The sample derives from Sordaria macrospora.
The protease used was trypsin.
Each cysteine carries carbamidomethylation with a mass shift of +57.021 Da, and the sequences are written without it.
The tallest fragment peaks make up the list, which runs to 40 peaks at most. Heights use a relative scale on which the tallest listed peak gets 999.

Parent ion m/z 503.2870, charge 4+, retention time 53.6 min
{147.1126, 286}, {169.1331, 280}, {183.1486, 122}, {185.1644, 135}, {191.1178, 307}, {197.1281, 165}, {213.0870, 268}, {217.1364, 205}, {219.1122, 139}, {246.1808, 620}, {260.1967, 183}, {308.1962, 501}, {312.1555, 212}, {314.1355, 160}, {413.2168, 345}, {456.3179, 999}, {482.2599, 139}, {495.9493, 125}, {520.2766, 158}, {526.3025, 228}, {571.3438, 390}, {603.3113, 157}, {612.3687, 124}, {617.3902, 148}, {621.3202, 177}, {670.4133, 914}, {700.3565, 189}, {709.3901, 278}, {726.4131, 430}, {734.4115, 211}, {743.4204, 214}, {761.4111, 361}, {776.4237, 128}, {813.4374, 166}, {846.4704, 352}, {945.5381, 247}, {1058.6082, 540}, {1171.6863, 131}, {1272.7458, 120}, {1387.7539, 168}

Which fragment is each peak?
mz,ion
147.1126,y1+ +K
246.1808,y2+ +V
617.3902,y5+ +KKD
846.4704,y7+ +ND
945.5381,y8+ +V
1058.6082,y9+ +L
1171.6863,y10+ +I
1272.7458,y11+ +T
1387.7539,y12+ +D
219.1122,b2+ +FA
413.2168,b4+ +PP
526.3025,b5+ +L
761.4111,b14++
734.4115,y13-NH3++
191.1178,a2+
308.1962,int. PPL
314.1355,int. PDT
520.2766,int. PPLPD
621.3202,int. PPLPDT

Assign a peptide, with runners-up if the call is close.
FAPPLPDTILVNDKKDVK
Chance of being right: 99%
Next best: none close
Probable co-eluting peptide: LKELQNIVDPVLK (3+), giving y2+ 260.1967, y4+ 456.3179, y5+ 571.3438, b5+ 612.3687, y6+ 670.4133, b6+ 726.4131